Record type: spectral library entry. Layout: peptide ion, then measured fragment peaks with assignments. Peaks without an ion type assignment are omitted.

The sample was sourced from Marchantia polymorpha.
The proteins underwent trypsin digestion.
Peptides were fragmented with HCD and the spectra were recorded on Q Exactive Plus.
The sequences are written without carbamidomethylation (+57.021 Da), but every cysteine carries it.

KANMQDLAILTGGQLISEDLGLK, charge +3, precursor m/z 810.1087
(101.071 152) <immonium Q>
(129.102 270) <y1-H2O>
(130.086 101) <y1-NH3>
(147.112 245) <y1>
(159.075 147) <internal TG>
(186.086 125) <internal AN>
(201.122 141) <internal IS>
(215.138 130) <internal LT>
(243.107 170) <internal GGQ>
(260.196 108) <y2>
(317.218 278) <y3>
(344.155 176) <internal TGGQ>
(430.301 250) <y4>
(436.715 137) <b8^2+>
(493.258 142) <b9^2+>
(545.327 160) <y5>
(600.323 209) <b11^2+>
(674.371 165) <y6>
(712.365 111) <b14-H2O^2+>
(761.400 869) <y7>
(777.912 140) <b15^2+>
(801.389 232) <b7>
(872.425 889) <b8>
(874.485 936) <y8>
(985.508 1000) <b9>
(987.567 441) <y9>
(1098.593 315) <b10>
(1172.652 205) <y11>
(1229.672 405) <y12>
(1330.708 340) <y13>
P(correct): 99%

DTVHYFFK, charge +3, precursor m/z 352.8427
(110.071 554) <immonium H>
(120.081 1000) <immonium F>
(129.102 633) <y1-H2O>
(130.086 408) <y1-NH3>
(136.075 322) <immonium Y>
(147.113 545) <y1>
(189.086 255) <a2>
(209.139 101) <internal VH-CO>
(217.082 69) <b2>
(237.134 277) <internal VH>
(276.169 65) <y2-H2O>
(294.180 351) <y2>
(301.129 164) <internal HY>
(338.179 82) <internal TVH>
(371.189 686) <y5^2+>
(400.195 82) <internal VHY>
(420.722 218) <y6^2+>
(441.247 257) <y3>
(448.194 104) <internal HYF>
(471.246 85) <y7^2+>
(595.264 102) <internal HYFF>
(604.310 410) <y4>
(741.369 169) <y5>
P(correct): 99%